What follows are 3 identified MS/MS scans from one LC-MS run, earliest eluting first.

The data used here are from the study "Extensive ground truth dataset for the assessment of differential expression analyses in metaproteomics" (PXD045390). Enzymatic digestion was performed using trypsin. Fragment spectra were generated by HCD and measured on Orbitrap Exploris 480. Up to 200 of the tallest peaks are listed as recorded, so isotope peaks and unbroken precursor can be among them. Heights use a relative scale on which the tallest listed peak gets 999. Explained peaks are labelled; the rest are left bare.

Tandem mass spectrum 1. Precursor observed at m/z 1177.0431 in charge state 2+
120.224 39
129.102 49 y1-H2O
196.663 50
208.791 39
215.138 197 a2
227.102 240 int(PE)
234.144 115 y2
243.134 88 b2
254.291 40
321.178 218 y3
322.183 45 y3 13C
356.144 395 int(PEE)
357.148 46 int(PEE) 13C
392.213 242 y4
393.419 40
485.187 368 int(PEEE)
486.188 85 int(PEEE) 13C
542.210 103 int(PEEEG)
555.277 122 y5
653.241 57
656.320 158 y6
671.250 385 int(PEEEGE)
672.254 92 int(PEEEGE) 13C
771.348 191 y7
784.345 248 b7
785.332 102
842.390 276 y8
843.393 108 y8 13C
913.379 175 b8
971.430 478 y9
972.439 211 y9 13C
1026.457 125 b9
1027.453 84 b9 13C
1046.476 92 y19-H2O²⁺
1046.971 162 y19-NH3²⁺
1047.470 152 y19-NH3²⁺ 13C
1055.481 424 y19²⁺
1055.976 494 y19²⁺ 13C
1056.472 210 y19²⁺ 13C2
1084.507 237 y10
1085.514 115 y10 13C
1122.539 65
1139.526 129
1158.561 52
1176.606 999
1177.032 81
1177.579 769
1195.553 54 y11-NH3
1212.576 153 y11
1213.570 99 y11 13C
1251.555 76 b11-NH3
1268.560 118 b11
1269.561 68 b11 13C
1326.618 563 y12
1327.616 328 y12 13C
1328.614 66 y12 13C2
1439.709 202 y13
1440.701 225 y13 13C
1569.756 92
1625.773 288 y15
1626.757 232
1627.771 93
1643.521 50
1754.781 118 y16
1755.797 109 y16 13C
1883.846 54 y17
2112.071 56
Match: EIPEEEGEINQIEADTYASSK as its M+1 isotope (99%)
Monoisotopic mass: 2351.0652 Da | Matched intensity: 76% | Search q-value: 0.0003

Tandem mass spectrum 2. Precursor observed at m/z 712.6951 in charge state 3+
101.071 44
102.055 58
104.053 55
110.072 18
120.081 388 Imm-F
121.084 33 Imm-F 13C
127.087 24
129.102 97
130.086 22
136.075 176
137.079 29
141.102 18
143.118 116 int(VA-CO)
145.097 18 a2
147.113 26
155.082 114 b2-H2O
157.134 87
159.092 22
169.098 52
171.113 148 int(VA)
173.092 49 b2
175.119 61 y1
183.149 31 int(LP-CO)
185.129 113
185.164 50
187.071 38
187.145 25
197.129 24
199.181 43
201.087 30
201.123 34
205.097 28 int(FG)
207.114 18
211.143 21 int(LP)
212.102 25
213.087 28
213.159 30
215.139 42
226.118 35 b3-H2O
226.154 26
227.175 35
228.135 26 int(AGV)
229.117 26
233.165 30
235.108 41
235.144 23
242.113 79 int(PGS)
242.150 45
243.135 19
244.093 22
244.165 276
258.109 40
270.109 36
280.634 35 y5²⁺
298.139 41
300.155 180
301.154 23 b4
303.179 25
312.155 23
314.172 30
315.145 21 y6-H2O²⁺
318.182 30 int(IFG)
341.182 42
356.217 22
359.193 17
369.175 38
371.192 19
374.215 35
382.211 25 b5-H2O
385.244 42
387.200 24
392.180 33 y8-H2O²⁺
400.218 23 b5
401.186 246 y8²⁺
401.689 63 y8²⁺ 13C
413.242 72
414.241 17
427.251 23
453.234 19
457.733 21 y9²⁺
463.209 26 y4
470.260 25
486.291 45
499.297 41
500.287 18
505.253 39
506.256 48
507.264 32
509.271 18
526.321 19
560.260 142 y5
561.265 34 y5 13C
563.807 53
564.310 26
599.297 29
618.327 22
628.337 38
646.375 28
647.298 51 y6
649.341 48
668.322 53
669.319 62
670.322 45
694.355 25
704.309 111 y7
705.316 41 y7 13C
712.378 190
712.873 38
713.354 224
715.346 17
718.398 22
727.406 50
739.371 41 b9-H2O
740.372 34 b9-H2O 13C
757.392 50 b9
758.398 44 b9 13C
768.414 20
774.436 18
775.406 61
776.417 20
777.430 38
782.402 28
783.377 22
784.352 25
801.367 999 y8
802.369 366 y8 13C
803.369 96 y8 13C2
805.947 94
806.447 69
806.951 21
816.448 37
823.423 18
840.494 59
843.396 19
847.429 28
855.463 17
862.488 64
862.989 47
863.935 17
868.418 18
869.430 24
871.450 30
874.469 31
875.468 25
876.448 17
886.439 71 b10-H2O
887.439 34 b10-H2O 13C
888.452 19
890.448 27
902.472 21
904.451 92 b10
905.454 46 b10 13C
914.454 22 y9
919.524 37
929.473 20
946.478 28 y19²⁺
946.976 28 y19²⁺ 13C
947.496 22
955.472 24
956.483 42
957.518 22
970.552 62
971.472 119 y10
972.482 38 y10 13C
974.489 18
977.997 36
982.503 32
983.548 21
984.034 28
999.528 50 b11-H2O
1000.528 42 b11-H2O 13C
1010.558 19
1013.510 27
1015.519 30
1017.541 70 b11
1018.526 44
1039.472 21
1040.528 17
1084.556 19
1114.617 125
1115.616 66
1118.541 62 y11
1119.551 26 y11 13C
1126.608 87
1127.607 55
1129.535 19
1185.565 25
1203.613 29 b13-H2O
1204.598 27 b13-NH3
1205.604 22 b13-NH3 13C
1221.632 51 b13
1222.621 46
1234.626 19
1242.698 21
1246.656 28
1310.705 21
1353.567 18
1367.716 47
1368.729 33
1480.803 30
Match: ATAGVANATFIFGLPGSPGAC(cam)R as its M+1 isotope (99%)
Monoisotopic mass: 2134.0630 Da | Matched intensity: 44% | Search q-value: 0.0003

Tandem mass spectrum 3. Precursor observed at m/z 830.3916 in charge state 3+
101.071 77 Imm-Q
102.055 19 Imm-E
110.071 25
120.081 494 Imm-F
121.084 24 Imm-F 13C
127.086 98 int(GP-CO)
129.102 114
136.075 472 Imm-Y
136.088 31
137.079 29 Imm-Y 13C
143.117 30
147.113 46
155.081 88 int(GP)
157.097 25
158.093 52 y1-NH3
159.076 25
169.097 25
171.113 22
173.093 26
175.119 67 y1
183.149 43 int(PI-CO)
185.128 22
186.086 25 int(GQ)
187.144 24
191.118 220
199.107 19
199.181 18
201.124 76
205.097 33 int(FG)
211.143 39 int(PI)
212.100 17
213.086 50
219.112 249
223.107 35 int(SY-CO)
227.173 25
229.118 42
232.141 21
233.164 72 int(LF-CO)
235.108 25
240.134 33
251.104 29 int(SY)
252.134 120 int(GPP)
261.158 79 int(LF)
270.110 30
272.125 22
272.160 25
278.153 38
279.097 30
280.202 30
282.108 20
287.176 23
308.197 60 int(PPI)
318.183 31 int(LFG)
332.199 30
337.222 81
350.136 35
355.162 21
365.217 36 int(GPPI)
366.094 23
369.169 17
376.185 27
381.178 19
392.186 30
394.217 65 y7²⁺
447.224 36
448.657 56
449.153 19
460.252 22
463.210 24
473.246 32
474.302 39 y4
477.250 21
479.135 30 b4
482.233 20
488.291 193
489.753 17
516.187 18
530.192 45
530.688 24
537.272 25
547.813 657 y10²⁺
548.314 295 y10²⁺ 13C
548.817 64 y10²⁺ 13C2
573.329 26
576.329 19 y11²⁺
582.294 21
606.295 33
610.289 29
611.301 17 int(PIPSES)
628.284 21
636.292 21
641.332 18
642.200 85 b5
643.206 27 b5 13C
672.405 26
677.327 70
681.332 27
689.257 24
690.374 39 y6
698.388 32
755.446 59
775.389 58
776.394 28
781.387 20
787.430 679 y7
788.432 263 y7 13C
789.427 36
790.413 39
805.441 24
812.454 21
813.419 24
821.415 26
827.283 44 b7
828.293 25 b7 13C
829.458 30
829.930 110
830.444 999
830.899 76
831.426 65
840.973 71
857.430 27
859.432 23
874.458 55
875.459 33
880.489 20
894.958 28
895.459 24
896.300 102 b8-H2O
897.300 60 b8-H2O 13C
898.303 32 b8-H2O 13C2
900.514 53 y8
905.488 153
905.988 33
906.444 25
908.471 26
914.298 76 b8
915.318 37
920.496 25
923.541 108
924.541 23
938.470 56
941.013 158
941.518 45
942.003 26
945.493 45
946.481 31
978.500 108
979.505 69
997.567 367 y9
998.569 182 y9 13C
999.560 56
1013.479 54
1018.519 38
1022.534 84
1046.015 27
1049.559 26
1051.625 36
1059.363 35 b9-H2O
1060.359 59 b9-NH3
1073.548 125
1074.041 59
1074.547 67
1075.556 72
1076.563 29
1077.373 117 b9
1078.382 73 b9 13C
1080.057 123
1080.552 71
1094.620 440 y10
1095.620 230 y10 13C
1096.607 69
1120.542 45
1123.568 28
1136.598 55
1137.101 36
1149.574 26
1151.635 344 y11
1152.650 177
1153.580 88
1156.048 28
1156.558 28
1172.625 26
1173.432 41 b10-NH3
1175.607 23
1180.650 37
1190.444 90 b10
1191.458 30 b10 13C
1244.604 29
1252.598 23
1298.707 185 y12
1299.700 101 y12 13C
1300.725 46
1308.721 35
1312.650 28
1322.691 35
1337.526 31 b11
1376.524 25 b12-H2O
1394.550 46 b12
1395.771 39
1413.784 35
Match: M(ox)GC(cam)NYGQSYLFGPPIPSESVLR as its M+1 isotope (99%)
Monoisotopic mass: 2487.1563 Da | Matched intensity: 49% | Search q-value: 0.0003